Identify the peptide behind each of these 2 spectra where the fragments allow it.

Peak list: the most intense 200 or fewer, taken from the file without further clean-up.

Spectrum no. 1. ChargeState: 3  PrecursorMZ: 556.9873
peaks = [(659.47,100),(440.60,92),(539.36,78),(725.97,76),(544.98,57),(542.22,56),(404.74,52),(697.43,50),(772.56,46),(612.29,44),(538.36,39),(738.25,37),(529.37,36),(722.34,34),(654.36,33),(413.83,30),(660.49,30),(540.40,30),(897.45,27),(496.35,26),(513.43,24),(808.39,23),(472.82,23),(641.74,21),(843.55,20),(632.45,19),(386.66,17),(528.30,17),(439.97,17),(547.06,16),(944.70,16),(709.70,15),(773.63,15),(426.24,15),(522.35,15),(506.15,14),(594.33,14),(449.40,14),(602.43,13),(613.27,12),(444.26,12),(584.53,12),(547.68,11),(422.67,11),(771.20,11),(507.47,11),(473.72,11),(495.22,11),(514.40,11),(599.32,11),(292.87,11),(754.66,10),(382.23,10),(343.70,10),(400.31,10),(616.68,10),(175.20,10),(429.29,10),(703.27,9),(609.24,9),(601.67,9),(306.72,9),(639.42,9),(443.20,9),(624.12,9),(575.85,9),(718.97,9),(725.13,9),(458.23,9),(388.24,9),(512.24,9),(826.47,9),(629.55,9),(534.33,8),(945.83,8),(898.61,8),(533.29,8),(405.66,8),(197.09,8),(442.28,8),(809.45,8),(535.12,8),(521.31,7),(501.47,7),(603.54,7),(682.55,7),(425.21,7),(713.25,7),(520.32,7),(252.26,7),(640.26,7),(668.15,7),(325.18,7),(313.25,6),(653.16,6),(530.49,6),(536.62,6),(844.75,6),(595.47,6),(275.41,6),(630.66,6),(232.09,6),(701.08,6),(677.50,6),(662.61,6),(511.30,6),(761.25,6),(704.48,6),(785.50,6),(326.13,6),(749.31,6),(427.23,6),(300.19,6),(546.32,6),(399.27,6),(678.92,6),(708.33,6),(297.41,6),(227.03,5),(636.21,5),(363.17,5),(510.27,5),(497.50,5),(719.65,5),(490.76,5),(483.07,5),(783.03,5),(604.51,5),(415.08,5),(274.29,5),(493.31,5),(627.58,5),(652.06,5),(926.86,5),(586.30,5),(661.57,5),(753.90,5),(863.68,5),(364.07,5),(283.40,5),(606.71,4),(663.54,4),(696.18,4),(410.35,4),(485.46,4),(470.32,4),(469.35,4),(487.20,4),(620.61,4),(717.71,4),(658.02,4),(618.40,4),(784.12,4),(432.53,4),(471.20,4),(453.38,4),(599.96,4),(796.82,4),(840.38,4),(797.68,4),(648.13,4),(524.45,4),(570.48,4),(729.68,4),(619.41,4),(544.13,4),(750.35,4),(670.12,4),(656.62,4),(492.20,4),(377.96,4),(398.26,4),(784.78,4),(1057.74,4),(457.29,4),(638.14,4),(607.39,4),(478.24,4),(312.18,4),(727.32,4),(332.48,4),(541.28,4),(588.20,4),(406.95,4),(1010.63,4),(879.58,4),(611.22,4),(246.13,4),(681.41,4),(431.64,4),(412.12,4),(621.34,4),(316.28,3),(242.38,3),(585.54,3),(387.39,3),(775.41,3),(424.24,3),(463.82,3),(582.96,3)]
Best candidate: LREAAALGDIREVQK
Certainty: 95%
Formula: C71H125N23O23; Precursor mass error: +4.9 ppm; Explained intensity: 20%; Backbone bonds with an ion: 7 of 14; Precursor neutral mass: 1667.940 Da; Stretches of unproven order: L1-E3, R11-K15
Labelled peaks: 306.72 -> b6++ | 382.23 -> b3-NH3 | 399.27 -> b3 | 444.26 -> y7++ | 449.40 -> b9++ | 470.32 -> b4 | 472.82 -> y8++ | 506.15 -> b10++ | 529.37 -> y9++ | 594.33 -> b6-H2O | 595.47 -> b6-H2O 13C | 612.29 -> b6 | 613.27 -> b6 13C | 659.47 -> y5 | 660.49 -> y5 13C | 772.56 -> y6 | 773.63 -> y6 13C | 897.45 -> b9 | 898.61 -> b9 13C | 944.70 -> y8 | 945.83 -> y8 13C | 1010.63 -> b10

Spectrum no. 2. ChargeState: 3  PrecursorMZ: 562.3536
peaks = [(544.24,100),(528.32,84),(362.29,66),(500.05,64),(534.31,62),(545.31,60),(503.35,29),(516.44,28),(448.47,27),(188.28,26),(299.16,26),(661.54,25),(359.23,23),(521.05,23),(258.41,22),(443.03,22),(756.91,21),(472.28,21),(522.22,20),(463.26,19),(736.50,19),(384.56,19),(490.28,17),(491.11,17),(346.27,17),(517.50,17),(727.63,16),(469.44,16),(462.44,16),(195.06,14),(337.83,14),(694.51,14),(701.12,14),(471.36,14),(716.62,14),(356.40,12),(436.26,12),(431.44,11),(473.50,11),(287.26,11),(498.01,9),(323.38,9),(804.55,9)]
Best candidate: unassigned
Precursor neutral mass: 1684.039 Da

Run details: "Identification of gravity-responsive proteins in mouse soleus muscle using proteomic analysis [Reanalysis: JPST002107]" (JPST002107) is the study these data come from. The sample was prepared from Mus musculus. For digestion, trypsin was used. Mass spectrometer: LTQ Orbitrap Elite. Fragmentation method: CID. The fragment scans are low resolution (about ±0.5 m/z).